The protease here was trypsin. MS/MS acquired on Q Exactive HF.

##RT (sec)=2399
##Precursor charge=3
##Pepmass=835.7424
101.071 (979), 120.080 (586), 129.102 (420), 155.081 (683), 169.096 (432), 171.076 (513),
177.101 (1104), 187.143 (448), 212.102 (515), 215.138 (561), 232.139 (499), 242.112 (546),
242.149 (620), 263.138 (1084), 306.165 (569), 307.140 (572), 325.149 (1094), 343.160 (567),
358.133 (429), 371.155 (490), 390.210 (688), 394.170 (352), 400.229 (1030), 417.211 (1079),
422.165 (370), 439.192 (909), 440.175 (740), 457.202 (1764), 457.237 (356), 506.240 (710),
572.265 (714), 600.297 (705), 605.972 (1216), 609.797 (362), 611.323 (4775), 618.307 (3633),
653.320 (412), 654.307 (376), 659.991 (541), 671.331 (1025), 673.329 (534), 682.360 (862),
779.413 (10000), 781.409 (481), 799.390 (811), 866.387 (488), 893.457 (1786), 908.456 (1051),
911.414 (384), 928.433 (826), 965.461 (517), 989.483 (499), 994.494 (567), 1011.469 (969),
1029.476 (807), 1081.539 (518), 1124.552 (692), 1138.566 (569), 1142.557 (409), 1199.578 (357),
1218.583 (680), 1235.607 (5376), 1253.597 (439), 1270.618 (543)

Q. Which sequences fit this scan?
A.
1. LTNQDVQETLQPGSTNPAPNPAGR	good, 90%

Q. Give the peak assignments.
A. 101.071 (imm. Q) | 155.081 (internal PG) | 169.096 (internal PA) | 187.143 (a2) | 212.102 (internal NP) | 215.138 (b2) | 232.139 (y2) | 242.112 (internal PGS) | 242.149 (internal LQ) | 306.165 (y6^2) | 343.160 (internal QDV) | 358.133 (internal NQD) | 390.210 (y8^2) | 400.229 (y4) | 457.202 (internal NQDV) | 457.237 (b4) | 572.265 (b5) | 609.797 (y13-17^2) | 611.323 (y6) | 618.307 (y13^2) | 653.320 (b6-18) | 654.307 (b6-17) | 671.331 (b6) | 673.329 (y14-18^2) | 682.360 (y7) | 779.413 (y8) | 799.390 (b7) | 893.457 (y9) | 911.414 (b8-17) | 928.433 (b8) | 994.494 (y10) | 1011.469 (b9-18) | 1029.476 (b9) | 1081.539 (y11) | 1124.552 (b10-18) | 1142.557 (b10) | 1218.583 (y13-17) | 1235.607 (y13) | 1253.597 (b11-17) | 1270.618 (b11)